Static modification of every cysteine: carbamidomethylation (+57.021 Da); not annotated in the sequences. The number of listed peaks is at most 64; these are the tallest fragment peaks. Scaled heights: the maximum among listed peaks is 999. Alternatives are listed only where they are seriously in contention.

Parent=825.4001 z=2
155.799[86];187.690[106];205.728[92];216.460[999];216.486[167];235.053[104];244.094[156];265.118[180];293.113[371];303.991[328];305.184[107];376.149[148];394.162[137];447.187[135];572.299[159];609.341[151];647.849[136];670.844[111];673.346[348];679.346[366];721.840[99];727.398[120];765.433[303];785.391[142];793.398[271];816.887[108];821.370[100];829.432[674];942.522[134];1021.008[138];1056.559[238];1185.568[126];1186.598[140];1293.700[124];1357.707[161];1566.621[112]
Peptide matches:
#1 YETAENLGVTHM[+15.9949]LR - 99%
Theoretical neutral mass: 1648.7879 Da
Mass error: -1.4 ppm
Bond coverage: 7 of 13
From protein: Ubiquinol-cytochrome c reductase core protein 2a (uqcrc2a, F1QJE0)
Protein positions: 78-91
Observed mass: 1648.786 Da
Ion assignments:
155.799[86] <?>;187.690[106] <?>;205.728[92] <?>;216.460[999] <?>;216.486[167] <?>;235.053[104] <?>;244.094[156] <internal EN>;265.118[180] <a2>;293.113[371] <b2>;303.991[328] <?>;305.184[107] <?>;376.149[148] <b3-H2O>;394.162[137] <b3>;447.187[135] <b4-H2O>;572.299[159] <y4>;609.341[151] <?>;647.849[136] <?>;670.844[111] <y12-NH3^2+>;673.346[348] <y5>;679.346[366] <y12^2+>;721.840[99] <?>;727.398[120] <?>;765.433[303] <y7-CH4SO>;785.391[142] <?>;793.398[271] <parent-CH4SO^2+>;816.887[108] <parent-NH3^2+>;821.370[100] <b7>;829.432[674] <y7>;942.522[134] <y8>;1021.008[138] <?>;1056.559[238] <y9>;1185.568[126] <?>;1186.598[140] <?>;1293.700[124] <y12-CH4SO>;1357.707[161] <y12>;1566.621[112] <?>

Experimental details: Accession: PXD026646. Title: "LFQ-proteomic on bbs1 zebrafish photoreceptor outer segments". The specimen is from Danio rerio. Recorded for this sample: material: photoreceptor outer segments (retina); genotype: bbs1 knockout; time: adult, 5 months; extract: sucrose gradient enriched outer segments. Enzyme used for proteolysis: trypsin. MS/MS on Q Exactive HF, fragmentation by HCD.